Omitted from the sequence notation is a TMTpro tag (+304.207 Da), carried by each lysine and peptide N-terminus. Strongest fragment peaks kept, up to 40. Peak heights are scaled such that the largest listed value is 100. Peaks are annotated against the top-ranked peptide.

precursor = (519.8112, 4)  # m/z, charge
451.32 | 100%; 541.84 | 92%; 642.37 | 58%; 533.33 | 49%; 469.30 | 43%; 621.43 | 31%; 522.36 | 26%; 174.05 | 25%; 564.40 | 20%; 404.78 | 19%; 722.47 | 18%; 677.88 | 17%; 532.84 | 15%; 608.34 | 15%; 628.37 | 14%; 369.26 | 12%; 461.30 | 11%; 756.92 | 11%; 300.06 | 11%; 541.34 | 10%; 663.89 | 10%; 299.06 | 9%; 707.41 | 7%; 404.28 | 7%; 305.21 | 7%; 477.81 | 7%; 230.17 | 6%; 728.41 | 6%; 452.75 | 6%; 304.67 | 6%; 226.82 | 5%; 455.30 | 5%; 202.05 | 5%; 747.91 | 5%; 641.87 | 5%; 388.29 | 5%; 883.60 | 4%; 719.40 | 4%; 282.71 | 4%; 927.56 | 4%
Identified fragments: 451.32 (y1), 642.37 (b5++), 533.33 (b4++), 469.30 (b3++), 621.43 (y3), 564.40 (y2), 404.78 (b2++), 722.47 (y4), 677.88 (b6++), 369.26 (b1++), 756.92 (b8++), 305.21 (whole tag), 728.41 (b7++), 747.91 (b8-H2O++), 719.40 (b7-H2O++), 282.71 (y2++)
Matches:
1. KAEQW[Dioxidation]ATGLK [90%]
Elemental formula: C75[13C]21H157N17[15N]6O26 | Error: -1.9 ppm | Bond coverage: 9 of 9 | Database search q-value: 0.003 | Observed mass: 2075.216 Da | Residues the ladder does not order: none

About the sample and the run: Proteins were digested with trypsin. For these measurements the instrument was Orbitrap Fusion Lumos.